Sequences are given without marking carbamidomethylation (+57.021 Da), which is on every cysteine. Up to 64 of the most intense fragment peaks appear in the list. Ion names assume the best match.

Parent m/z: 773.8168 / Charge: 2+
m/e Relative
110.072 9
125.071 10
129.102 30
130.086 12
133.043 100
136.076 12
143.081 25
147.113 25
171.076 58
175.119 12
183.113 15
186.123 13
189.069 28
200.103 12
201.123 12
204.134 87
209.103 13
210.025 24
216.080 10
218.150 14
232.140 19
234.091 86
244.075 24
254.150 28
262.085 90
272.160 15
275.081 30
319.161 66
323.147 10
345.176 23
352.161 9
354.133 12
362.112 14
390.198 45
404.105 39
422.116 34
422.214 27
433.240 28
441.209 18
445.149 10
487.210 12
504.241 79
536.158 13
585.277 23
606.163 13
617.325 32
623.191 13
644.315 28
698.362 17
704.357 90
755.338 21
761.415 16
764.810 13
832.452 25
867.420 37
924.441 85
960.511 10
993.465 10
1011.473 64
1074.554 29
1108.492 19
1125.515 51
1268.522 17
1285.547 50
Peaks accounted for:
y1 +K	147.11
y2 +G	204.13
y3 +D	319.16
y4 +A	390.20
y5 +N	504.24
y6 +L	617.33
y7 +S	704.36
y8 +Y	867.42
y9 +G	924.44
y10 +S	1011.47
y11 +N	1125.52
y12 +C	1285.55
b2 +CT	262.09
b3 +C	422.12
b4 +N	536.16
b5 +S	623.19
y1-H2O	129.10
y1-NH3	130.09
y2-H2O	186.12
y5-NH3	487.21
y10-H2O	993.47
y11-NH3	1108.49
y12-NH3	1268.52
b2-H2O	244.08
b3-H2O	404.11
b5-NH3	606.16
a1	133.04
a2	234.09
precursor-H2O++	764.81
int SL-H2O	183.11
int SL	201.12
int CN	275.08
int CNS	362.11
immonium Y	136.08
Top hit: CTCNSGYSLNADGK - near certain, 99%
Calculated monoisotopic mass: 1545.6188 Da
Protein match: Sushi, von Willebrand factor type A, EGF and pentraxin domain-containing protein 1-like (PLOB_00021381, A0ABN8NLK2)
Measured neutral mass: 1545.619 Da

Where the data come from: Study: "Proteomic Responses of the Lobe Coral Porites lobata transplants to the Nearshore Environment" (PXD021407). The sample material stems from Porites lobata. Reciprocal transplant experiment with lobe coral colonies from a polluted nearshore site and a less polluted offshore site, testing whether the populations are locally adapted. Fragments of three colonies per population were back- or cross-transplanted for 30 days (4 origin-by-site treatments) and the coral host proteome was compared. Recorded for this sample: material: coral fragment; extract: host S9 post-mitochondrial protein fraction, tryptic digest. Proteins were cut into peptides with trypsin. Setup: Q Exactive, HCD.